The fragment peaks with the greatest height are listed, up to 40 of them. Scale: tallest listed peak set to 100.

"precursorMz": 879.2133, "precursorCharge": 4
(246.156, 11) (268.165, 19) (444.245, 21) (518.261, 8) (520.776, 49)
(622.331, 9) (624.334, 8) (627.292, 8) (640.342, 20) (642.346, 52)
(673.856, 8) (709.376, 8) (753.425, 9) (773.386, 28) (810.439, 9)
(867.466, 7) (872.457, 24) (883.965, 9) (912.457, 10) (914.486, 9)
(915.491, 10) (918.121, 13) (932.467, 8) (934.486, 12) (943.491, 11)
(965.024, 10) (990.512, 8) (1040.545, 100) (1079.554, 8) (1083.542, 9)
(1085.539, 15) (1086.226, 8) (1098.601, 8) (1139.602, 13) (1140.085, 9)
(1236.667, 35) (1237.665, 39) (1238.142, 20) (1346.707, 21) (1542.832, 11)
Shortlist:
1) YDGPITTLAPEAEREKPPAVAAPVPAVMPTPAEK (strong, 90%)
Modified residues: none; Formula: C158H253N39O49S; Calculated monoisotopic mass: 3512.8225 Da; Organism: Caulobacter vibrioides; Stretches of unproven order: Y1-A9, P10-A22, P23-V24, P31-K34
Peak labels:
444.245,y4
642.346,y6
773.386,y7
872.457,y8
943.491,y9
1040.545,y10
520.776,y10^2
1236.667,y12
932.467,b9
914.486,b27^3
990.512,b29^3
624.334,y6-18
268.165,internal GPI
1237.665,y12 13C

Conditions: Species: Caulobacter vibrioides NA1000. Proteins were cut into peptides with trypsin. Tandem mass spectra were obtained on Q Exactive by means of HCD fragmentation.